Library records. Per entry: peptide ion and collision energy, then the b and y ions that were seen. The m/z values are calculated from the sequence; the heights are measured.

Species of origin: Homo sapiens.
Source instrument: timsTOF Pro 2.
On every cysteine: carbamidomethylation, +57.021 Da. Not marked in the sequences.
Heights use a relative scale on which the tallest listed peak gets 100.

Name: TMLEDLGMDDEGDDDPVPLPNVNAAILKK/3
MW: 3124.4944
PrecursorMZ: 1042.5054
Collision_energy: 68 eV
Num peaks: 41
233.095 52 b(2)
275.208 27 y(2)
346.180 53 b(3)
388.292 25 y(3)
475.222 26 b(4)
501.376 16 y(4)
534.332 72 y(10)++
572.413 60 y(5)
590.249 45 b(5)
590.874 49 y(11)++
639.401 100 y(12)++
643.450 27 y(6)
703.333 29 b(6)
737.461 28 y(14)++
757.493 28 y(7)
760.355 23 b(7)
852.488 36 y(16)++
856.561 28 y(8)
891.395 5 b(8)
938.512 35 y(18)++
970.604 16 y(9)
1067.657 45 y(10)
1118.061 36 y(21)++
1180.741 19 y(11)
1183.581 38 y(22)++
1212.092 36 y(23)++
1250.492 14 b(11)
1268.634 40 y(24)++
1277.794 41 y(12)
1326.147 27 y(25)++
1376.862 16 y(13)
1390.668 49 y(26)++
1422.540 21 b(13)
1447.210 12 y(27)++
1473.915 11 y(14)
1537.567 24 b(14)
1588.942 23 y(15)
1652.594 23 b(15)
1703.969 5 y(16)
1848.715 23 b(17)
1945.768 18 b(18)

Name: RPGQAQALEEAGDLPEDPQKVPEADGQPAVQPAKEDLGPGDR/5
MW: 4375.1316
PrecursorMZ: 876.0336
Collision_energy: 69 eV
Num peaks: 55
175.119 23 y(1)
220.124 40 b(4)++
254.161 25 b(2)
311.183 27 b(3)
347.167 18 y(3)
355.191 40 b(7)++
411.733 29 b(8)++
439.241 27 b(4)
444.220 25 y(4)
476.254 22 b(9)++
501.242 30 y(5)
510.278 49 b(5)
540.775 18 b(10)++
576.294 35 b(11)++
577.794 33 y(11)++
604.805 29 b(12)++
614.326 68 y(6)
638.337 57 b(6)
641.823 16 y(12)++
662.318 18 b(13)++
691.357 19 y(13)++
709.374 100 b(7)
726.876 36 y(14)++
729.353 17 y(7)
767.386 21 b(15)++
775.402 32 y(15)++
822.458 30 b(8)
839.431 24 y(16)++
858.395 29 y(8)
867.942 35 y(17)++
951.501 77 b(9)
986.490 22 y(9)
1025.495 20 y(20)++
1057.527 5 y(10)
1074.022 21 y(21)++
1080.543 21 b(10)
1115.559 20 b(21)++
1151.580 8 b(11)
1154.580 52 y(11)
1208.602 24 b(12)
1251.633 18 y(24)++
1282.639 17 y(12)
1300.159 19 y(25)++
1321.638 3 b(25)++
1323.629 23 b(13)
1357.673 20 y(26)++
1381.707 10 y(13)
1436.713 18 b(14)
1452.744 10 y(14)
1462.705 23 b(28)++
1470.720 22 y(28)++
1533.766 7 b(15)
1549.797 24 y(15)
1662.808 18 b(16)
1777.848 3 y(34)++

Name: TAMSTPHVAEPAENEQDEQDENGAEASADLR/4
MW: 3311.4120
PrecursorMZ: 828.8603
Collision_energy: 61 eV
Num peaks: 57
173.092 17 b(2)
175.119 12 y(1)
281.153 16 y(5)++
288.203 100 y(2)
304.133 32 b(3)
363.666 16 b(7)++
391.165 21 b(4)
403.230 33 y(3)
413.200 16 b(8)++
474.267 26 y(4)
492.212 15 b(5)
513.240 22 b(10)++
561.299 94 y(5)
561.766 25 b(11)++
589.265 24 b(6)
597.285 17 b(12)++
624.279 12 y(12)++
632.336 60 y(6)
661.806 7 b(13)++
688.308 4 y(13)++
718.827 30 b(14)++
726.324 17 b(7)
761.379 73 y(7)
783.349 10 b(15)++
810.343 15 y(15)++
825.392 36 b(8)
832.416 22 y(8)
847.378 18 b(16)++
889.437 48 y(9)
896.429 8 b(9)
904.891 15 b(17)++
938.893 16 y(17)++
969.413 7 b(18)++
1003.480 28 y(10)
1025.472 15 b(10)
1033.442 10 b(19)++
1090.955 14 b(20)++
1132.523 26 y(11)
1144.481 12 y(21)++
1155.477 19 b(21)++
1193.562 14 b(12)
1212.498 7 b(22)++
1241.009 15 b(23)++
1247.550 13 y(12)
1276.528 8 b(24)++
1322.604 7 b(13)
1375.608 13 y(13)
1376.567 7 b(26)++
1436.647 14 b(14)
1504.651 3 y(14)
1565.690 6 b(15)
1619.678 10 y(15)
1693.749 7 b(16)
1747.737 2 y(16)
1808.776 4 b(17)
1937.818 8 b(18)
1990.822 9 y(18)